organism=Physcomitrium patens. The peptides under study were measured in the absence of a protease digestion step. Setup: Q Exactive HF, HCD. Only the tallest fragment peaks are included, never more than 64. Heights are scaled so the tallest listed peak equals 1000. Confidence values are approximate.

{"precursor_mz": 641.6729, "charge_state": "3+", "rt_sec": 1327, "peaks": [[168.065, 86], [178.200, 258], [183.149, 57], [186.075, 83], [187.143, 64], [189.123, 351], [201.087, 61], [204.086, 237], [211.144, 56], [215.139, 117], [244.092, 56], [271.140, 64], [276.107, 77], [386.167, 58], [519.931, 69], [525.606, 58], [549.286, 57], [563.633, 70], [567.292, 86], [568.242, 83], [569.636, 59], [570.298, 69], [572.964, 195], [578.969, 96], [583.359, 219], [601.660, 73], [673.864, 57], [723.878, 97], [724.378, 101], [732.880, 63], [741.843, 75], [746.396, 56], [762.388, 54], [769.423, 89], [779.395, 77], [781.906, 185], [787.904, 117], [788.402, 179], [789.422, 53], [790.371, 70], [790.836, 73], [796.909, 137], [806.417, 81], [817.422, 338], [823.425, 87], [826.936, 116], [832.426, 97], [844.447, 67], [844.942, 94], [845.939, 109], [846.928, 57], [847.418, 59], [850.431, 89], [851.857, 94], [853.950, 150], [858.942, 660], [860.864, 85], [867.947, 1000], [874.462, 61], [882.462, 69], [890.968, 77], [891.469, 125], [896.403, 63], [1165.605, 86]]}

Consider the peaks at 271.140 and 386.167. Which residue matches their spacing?
Peak-to-peak difference 115.027; matches aspartate (D), residue mass 115.027.

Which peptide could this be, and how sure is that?
AAQDALHVRAKANSEATLG, 0.99

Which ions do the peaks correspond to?
187.14 → internal-TL-CO
189.12 → y2
201.09 → internal-EA
215.14 → internal-TL
244.09 → internal-QD
271.14 → b3
386.17 → b4
673.86 → b13++
769.42 → y15++
781.91 → b15++
788.40 → b8-H2O
806.42 → b8
817.42 → b16++
826.94 → y16++
858.94 → b17-H2O++
867.95 → b17++
882.46 → y17-NH3++
890.97 → y17++
891.47 → y17++ isotope

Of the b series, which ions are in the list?
b3, b4, b8, b13, b15, b16 and b17.